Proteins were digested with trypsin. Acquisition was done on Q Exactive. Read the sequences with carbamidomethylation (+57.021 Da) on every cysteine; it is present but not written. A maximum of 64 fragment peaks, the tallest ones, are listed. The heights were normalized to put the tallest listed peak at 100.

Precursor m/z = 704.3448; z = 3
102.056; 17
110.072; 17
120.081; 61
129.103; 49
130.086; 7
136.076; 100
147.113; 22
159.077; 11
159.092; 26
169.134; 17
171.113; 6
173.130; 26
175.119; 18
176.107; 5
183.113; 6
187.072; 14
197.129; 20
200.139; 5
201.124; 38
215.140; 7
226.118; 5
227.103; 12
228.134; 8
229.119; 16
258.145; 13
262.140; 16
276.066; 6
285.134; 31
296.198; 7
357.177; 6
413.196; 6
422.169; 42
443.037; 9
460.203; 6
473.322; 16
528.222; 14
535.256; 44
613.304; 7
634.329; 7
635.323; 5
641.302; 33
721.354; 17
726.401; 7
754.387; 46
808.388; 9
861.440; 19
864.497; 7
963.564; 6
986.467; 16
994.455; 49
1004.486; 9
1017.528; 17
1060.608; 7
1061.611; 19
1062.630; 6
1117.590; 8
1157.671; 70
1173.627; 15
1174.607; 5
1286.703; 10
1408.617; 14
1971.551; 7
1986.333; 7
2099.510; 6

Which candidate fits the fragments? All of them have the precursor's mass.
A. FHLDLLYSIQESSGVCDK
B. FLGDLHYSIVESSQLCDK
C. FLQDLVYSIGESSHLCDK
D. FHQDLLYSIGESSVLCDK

FHQDLLYSIGESSVLCDK, candidate D.

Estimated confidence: 99%
Peak identities:
y1+	147.113
y2+	262.140
y3+	422.169
y4+	535.256
y5+	634.329
y6+	721.354
y7+	808.388
y9+	994.455
b2+	285.134
b3+	413.196
b4+	528.222
b5+	641.302
b6+	754.387
b8+	1004.486
b9+	1117.590
b10+	1174.607
y1-H2O+	129.103
y1-NH3+	130.086
b8-H2O+	986.467
internal GE-CO	159.077
internal IG	171.113
internal SI-CO	173.130
internal SI-H2O	183.113
internal GE	187.072
internal SI	201.124
internal DL	229.119
internal SIG	258.145
internal CD	276.066
internal QDL	357.177
immonium E	102.056
immonium H	110.072
immonium F	120.081
immonium Y	136.076